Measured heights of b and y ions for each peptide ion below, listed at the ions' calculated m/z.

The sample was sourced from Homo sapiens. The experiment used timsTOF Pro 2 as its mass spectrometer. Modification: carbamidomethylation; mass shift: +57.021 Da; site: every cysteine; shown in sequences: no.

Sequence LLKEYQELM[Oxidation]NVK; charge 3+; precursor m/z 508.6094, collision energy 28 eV
439.2260 | 81.7 y7^2+
484.3130 | 74.2 b4
507.2596 | 76.4 y4
620.3436 | 35.5 y5
647.3763 | 80.7 b5
649.3265 | 95.7 y10^2+
705.8685 | 68.8 y11^2+
749.3862 | 100.0 y6
775.4349 | 44.1 b6
877.4448 | 50.5 y7
1040.5081 | 55.9 y8
1164.5969 | 73.1 b9

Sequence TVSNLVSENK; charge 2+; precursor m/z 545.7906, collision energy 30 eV
390.1983 | 27.0 y3
477.2303 | 40.7 y4
515.2824 | 26.7 b5
576.2988 | 19.6 y5
689.3828 | 19.9 y6
701.3828 | 11.5 b7
803.4258 | 40.7 y7
890.4578 | 100.0 y8
989.5262 | 12.4 y9

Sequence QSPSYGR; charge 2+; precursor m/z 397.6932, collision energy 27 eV
232.1404 | 6.5 y2
395.2037 | 21.9 y3
482.2358 | 39.0 y4
579.2885 | 100.0 y5
620.2675 | 3.7 b6
666.3206 | 24.4 y6

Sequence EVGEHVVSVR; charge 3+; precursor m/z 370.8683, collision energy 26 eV
348.7112 | 44.8 y6^2+
361.2194 | 35.6 y3
441.7432 | 25.8 y8^2+
460.2878 | 31.9 y4
491.2774 | 22.1 y9^2+
552.2413 | 17.2 b5
559.3562 | 100.0 y5
696.4152 | 18.4 y6
825.4577 | 15.3 y7

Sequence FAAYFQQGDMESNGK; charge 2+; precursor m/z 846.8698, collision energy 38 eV
290.1499 | 42.0 b3
318.1772 | 12.8 y3
405.2092 | 25.7 y4
453.2133 | 49.6 b4
534.2518 | 46.9 y5
600.2817 | 30.5 b5
665.2923 | 28.3 y6
728.3402 | 36.7 b6
780.3192 | 42.0 y7
837.3407 | 44.2 y8
856.3988 | 19.5 b7
913.4203 | 4.9 b8
965.3993 | 100.0 y9
1028.4473 | 31.4 b9
1093.4579 | 50.4 y10
1159.4877 | 13.3 b10
1240.5262 | 9.7 y11
1288.5303 | 12.8 b11
1375.5624 | 23.0 b12
1403.5896 | 24.3 y12
1474.6267 | 8.9 y13
1545.6638 | 15.9 y14

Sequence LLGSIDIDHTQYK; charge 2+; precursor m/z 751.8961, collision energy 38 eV
227.1754 | 78.1 b2
284.1969 | 88.6 b3
310.1761 | 59.0 y2
371.2289 | 78.1 b4
438.2347 | 100.0 y3
484.3130 | 63.8 b5
539.2824 | 81.9 y4
599.3399 | 99.0 b6
676.3413 | 22.9 y5
712.4240 | 36.2 b7
791.3682 | 53.3 y6
904.4523 | 67.6 y7
964.5098 | 53.3 b9
1019.4792 | 61.9 y8
1065.5575 | 37.1 b10
1132.5634 | 49.5 y9
1193.6161 | 61.9 b11
1219.5953 | 63.8 y10
1276.6168 | 82.9 y11
1389.7009 | 12.4 y12

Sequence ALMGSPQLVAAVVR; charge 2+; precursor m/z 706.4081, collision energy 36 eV
274.1874 | 64.2 y2
444.2929 | 71.6 y4
515.3300 | 38.8 y5
614.3984 | 40.3 y6
727.4825 | 83.6 y7
798.4178 | 48.5 b8
855.5411 | 73.1 y8
952.5938 | 100.0 y9
1039.6259 | 26.9 y10
1096.6473 | 52.2 y11
1227.6877 | 21.6 y12

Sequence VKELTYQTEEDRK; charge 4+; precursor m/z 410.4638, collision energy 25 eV
303.2139 | 65.1 y2
357.2133 | 34.9 b3
418.2408 | 36.2 y3
482.2609 | 44.7 b8^2+
547.2834 | 50.0 y4
571.3450 | 40.1 b5
611.3035 | 40.8 b10^2+
676.3260 | 70.4 y5
734.4083 | 21.1 b6
777.3737 | 100.0 y6
905.4323 | 37.5 y7

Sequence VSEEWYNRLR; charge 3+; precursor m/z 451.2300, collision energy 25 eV
361.2088 | 13.7 y5^2+
454.2485 | 18.0 y6^2+
518.7698 | 47.6 y7^2+
583.2911 | 31.8 y8^2+
589.2855 | 14.0 b9^2+
626.8071 | 100.0 y9^2+
631.2722 | 10.4 b5
721.4104 | 8.8 y5
907.4897 | 4.7 y6